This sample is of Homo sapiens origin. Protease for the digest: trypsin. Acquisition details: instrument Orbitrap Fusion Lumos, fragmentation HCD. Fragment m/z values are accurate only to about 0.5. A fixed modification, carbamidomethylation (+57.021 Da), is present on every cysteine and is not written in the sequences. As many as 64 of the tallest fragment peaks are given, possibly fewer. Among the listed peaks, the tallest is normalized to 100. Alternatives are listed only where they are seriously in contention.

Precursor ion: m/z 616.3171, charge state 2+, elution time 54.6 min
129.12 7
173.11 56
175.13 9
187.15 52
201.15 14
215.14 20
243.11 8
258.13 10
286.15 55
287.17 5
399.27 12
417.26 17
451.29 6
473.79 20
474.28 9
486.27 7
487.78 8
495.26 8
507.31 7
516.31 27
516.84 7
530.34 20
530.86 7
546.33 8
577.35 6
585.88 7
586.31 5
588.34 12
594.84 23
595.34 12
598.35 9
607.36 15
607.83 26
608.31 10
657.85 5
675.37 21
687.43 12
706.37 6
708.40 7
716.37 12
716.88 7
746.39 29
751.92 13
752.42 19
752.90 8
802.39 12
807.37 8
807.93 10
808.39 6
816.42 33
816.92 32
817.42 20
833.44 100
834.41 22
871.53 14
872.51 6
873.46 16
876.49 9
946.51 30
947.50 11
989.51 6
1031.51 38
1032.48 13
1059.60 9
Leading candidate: [Carbamyl]-ELLSAEENKR [strong, 90%]
Chemical formula: C50H86N16O20
Calculated monoisotopic mass: 1230.6204 Da
Mass error: -0.6 ppm
Protein: SAFB-like transcription modulator (SLTM, Q9NWH9)
Location: 141-150
Protein's organism: Homo sapiens
Precursor neutral mass: 1230.620 Da
Order not fixed by the main ion series: N8-K9
Ions assigned:
mz,ion
175.13,y(1)
417.26,y(3)
546.33,y(4)
675.37,y(5)
746.39,y(6)
833.44,y(7)
946.51,y(8)
473.79,y(8)^2
1059.60,y(9)
530.34,y(9)^2
173.11,b(1)
286.15,b(2)
399.27,b(3)
486.27,b(4)
816.42,y(7)-17
258.13,a(2)
607.36,p-18^2
834.41,y(7) 13C
947.50,y(8) 13C